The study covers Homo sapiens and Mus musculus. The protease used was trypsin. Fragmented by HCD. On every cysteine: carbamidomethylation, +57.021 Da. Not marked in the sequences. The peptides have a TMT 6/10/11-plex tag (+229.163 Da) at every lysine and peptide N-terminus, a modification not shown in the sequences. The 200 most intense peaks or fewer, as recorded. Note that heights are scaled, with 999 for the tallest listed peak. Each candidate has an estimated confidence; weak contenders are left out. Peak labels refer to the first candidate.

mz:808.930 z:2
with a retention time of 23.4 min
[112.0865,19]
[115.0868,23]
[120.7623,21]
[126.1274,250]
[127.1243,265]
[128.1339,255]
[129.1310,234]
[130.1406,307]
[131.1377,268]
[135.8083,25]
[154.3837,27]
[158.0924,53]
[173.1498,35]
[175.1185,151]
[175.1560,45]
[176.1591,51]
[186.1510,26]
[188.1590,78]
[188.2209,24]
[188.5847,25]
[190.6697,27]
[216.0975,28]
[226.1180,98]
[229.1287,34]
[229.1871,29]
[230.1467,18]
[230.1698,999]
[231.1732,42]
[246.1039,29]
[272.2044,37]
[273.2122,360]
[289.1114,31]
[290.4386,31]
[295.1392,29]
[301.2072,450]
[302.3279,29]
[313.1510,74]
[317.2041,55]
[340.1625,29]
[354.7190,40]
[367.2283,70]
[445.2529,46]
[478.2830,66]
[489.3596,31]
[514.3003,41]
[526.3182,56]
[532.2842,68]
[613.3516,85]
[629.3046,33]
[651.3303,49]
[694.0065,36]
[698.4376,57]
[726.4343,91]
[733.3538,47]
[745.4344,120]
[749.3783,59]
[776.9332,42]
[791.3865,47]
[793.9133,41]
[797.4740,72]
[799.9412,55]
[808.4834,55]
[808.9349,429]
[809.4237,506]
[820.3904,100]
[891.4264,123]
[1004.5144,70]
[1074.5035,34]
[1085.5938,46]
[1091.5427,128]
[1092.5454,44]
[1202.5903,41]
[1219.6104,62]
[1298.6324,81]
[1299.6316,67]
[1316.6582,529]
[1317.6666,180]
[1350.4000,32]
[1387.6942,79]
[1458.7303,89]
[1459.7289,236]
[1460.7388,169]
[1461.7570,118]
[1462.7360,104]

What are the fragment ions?
y1 +R (175.1185), y4 +AQA (445.2529), y5 +S (532.2842), y7 +SN (733.3538), y8 +S (820.3904), y9 +A (891.4264), y10 +L (1004.5144), y11 +S (1091.5427), y12 +Q (1219.6104), y13 +P (1316.6582), b1 +A (301.2072), b3 +PQ (526.3182), b4 +S (613.3516), b5 +L (726.4343), b6 +A (797.4740), y1-NH3 (158.0924), y2-NH3 (229.1287), y6-NH3 (629.3046), y12-NH3 (1202.5903), y13-H2O (1298.6324), a1 (273.2122), a5 (698.4376), p++ (808.9349), int. QS (216.0975), int. PQ (226.1180), int. PQS-H2O (295.1392), int. PQS (313.1510), imm. R-NH3 (112.0865), cleaved tag (230.1698), reporter (126.1274), reporter (127.1243), reporter (128.1339), reporter (129.1310), reporter (130.1406), reporter (131.1377), cleaved tag iso1 (231.1732), y11 iso1 (1092.5454), y13-H2O iso1 (1299.6316), y13 iso1 (1317.6666)

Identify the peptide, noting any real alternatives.
* APQSLASSNSAQAR | 0.99

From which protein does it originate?
Neuronal migration protein doublecortin (DCX, O43602, Homo sapiens), residues 158 to 171; the same sequence is also encoded elsewhere (other genes: 1).

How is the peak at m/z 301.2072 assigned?
The peak at m/z 301.2072 comes from b1, that is, the first residue (A), charge 1+.

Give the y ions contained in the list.
y1, y4, y5, y7, y8, y9, y10, y11, y12 and y13.